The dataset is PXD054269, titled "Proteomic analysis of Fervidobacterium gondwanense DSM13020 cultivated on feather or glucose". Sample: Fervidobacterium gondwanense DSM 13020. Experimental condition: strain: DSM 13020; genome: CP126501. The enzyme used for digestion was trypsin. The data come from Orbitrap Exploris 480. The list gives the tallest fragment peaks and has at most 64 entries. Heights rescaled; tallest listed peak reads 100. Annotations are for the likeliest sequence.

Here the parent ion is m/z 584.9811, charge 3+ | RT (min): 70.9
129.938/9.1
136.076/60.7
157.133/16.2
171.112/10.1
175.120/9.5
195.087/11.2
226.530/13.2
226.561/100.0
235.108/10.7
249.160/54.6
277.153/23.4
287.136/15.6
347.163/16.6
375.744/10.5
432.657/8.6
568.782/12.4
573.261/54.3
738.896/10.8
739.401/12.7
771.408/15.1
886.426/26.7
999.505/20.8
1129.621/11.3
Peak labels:
175.120 → y1 +R
347.163 → y3 +GD
573.261 → y5 +PE
287.136 → y5++
771.408 → y7 +VV
886.426 → y8 +D
999.505 → y9 +L
568.782 → y10++ +H
738.896 → y14++
277.153 → b2 +LY
249.160 → a2
171.112 → AV internal
195.087 → GH internal
235.108 → YA internal
136.076 → imm(Y)
739.401 → y14++ isotope
Possible peptides:
1. LYAVLGHLDVVPEGDR [very strong]
Mods: none
Formula: C79H125N21O24
Monoisotopic mass: 1751.9206 Da
Cleavages seen: 8 of 15
Protein match: Succinyl-diaminopimelate desuccinylase (SAMN02745226_01024, A0A1M7SL52)
Species: Fervidobacterium gondwanense
Precursor neutral mass: 1751.921 Da